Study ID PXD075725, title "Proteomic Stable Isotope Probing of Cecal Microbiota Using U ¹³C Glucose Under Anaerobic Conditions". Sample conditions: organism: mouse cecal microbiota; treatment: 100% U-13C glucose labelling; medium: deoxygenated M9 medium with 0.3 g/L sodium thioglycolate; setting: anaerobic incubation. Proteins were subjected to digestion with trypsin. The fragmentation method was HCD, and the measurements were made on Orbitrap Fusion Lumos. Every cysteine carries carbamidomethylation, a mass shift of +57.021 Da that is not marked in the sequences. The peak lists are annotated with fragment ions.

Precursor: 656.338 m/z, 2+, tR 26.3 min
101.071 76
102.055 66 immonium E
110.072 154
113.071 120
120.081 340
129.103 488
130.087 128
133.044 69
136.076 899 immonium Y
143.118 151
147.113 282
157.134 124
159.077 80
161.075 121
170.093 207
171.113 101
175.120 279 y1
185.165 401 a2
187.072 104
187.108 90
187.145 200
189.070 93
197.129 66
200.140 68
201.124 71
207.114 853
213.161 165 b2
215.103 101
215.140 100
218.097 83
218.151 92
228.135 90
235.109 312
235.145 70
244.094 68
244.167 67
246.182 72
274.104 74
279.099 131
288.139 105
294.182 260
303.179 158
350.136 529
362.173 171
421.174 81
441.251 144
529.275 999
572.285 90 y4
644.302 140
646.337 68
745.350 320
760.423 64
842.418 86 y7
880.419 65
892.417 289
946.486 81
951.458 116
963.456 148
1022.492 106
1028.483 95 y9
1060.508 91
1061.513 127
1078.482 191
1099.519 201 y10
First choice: LVAGENGVYAYR
Est. probability: 0.80
Could also be: none
Neutral mass: 1310.661 Da